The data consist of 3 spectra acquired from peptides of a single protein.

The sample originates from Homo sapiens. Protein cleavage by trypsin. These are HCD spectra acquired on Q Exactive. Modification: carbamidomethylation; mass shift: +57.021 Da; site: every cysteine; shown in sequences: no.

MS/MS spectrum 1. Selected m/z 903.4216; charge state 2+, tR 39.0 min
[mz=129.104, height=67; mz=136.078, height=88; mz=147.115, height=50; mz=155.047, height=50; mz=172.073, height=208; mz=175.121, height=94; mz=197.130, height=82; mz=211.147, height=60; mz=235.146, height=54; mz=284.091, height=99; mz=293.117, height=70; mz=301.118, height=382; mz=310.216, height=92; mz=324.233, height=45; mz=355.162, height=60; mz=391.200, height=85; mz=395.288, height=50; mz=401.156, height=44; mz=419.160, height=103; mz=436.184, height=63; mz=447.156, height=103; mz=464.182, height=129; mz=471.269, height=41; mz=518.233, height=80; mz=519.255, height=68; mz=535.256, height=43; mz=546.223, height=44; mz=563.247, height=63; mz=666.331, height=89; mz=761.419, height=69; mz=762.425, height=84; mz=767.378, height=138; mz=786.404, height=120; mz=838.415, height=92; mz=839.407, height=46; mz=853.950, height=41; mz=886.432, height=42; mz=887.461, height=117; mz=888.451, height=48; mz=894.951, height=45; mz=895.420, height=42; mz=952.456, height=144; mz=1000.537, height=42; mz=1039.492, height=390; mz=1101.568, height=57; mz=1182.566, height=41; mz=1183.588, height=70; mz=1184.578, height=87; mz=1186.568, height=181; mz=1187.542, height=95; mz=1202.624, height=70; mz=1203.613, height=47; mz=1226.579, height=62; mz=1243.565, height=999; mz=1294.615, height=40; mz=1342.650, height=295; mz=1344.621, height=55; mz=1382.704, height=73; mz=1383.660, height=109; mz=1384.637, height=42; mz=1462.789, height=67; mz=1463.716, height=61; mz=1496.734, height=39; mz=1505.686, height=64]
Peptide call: GNEYVGFSNATFQSER
ID confidence: 0.99
Peak assignments: 175.121 -> y1+; 391.200 -> y3+; 519.255 -> y4+; 666.331 -> y5+; 767.378 -> y6+; 838.415 -> y7+; 952.456 -> y8+; 1039.492 -> y9+; 1186.568 -> y10+; 1243.565 -> y11+; 1342.650 -> y12+; 172.073 -> b2+; 301.118 -> b3+; 464.182 -> b4+; 563.247 -> b5+; 155.047 -> b2-NH3+; 284.091 -> b3-NH3+; 447.156 -> b4-NH3+; 546.223 -> b5-NH3+; 436.184 -> a4+; 535.256 -> a5+; 293.117 -> int EY; 136.078 -> imm. Y

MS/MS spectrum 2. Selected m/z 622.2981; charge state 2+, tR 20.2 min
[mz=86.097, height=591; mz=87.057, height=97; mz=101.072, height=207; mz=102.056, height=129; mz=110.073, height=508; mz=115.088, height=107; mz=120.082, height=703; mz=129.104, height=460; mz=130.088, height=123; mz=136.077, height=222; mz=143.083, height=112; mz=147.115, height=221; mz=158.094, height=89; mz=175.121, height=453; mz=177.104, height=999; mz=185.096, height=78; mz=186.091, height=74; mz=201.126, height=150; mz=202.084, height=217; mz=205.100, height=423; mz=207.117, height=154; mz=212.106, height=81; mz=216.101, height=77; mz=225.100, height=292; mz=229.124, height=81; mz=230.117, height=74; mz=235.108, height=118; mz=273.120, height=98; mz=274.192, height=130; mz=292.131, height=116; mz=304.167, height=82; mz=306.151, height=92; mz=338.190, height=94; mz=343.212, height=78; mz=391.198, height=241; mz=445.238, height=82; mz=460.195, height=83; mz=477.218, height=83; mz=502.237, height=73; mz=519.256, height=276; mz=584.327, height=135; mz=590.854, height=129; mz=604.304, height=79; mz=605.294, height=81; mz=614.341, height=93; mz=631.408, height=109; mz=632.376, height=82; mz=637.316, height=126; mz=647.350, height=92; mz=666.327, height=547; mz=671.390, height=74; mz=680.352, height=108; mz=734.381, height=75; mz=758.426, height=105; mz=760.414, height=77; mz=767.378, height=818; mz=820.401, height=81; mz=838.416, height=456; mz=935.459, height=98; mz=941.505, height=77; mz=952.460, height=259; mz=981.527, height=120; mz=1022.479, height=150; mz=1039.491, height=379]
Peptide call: GFSNATFQSER
ID confidence: 0.99
Peak assignments: 175.121 -> y1+; 304.167 -> y2+; 391.198 -> y3+; 519.256 -> y4+; 666.327 -> y5+; 767.378 -> y6+; 838.416 -> y7+; 952.460 -> y8+; 1039.491 -> y9+; 205.100 -> b2+; 292.131 -> b3+; 477.218 -> b5+; 158.094 -> y1-NH3+; 502.237 -> y4-NH3+; 820.401 -> y7-H2O+; 177.104 -> a2+; 186.091 -> int NA; 202.084 -> int SN; 216.101 -> int QS; 273.120 -> int SNA; 87.057 -> imm. N; 101.072 -> imm. Q; 102.056 -> imm. E; 120.082 -> imm. F

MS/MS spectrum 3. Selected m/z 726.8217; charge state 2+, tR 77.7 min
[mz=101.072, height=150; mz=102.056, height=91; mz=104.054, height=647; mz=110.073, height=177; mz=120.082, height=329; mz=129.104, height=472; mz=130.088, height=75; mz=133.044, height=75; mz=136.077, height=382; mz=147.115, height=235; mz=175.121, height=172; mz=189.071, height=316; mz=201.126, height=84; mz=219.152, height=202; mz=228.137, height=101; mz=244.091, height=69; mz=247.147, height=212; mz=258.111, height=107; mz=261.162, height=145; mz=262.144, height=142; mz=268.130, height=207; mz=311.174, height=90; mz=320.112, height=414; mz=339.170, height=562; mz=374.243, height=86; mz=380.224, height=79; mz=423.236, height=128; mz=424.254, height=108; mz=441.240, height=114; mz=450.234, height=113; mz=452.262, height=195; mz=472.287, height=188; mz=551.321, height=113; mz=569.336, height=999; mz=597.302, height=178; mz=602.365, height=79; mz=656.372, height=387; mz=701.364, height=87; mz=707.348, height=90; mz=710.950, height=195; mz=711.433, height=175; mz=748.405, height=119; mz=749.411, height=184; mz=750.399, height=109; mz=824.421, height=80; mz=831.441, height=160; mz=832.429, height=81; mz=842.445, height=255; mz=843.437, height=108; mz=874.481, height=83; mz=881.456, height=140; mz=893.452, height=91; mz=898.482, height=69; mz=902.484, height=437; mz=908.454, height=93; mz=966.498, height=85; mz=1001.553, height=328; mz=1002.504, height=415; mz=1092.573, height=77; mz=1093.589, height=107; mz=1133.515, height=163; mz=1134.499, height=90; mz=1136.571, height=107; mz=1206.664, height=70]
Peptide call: MGMMCWSPPLDK
ID confidence: 0.99
Peak assignments: 147.115 -> y1+; 262.144 -> y2+; 472.287 -> y4+; 569.336 -> y5+; 656.372 -> y6+; 842.445 -> y7+; 1133.515 -> y9+; 189.071 -> b2+; 320.112 -> b3+; 129.104 -> y1-H2O+; 130.088 -> y1-NH3+; 551.321 -> y5-H2O+; 824.421 -> y7-H2O+; 104.054 -> imm. M; 133.044 -> imm. C(cam)

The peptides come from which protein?
Glutaminase kidney isoform, mitochondrial (GLS, O94925).

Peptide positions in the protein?
GNEYVGFSNATFQSER (367-382), GFSNATFQSER (372-382), MGMMCWSPPLDK (496-507).

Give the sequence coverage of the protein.
28 of 669 residues, which is 4%.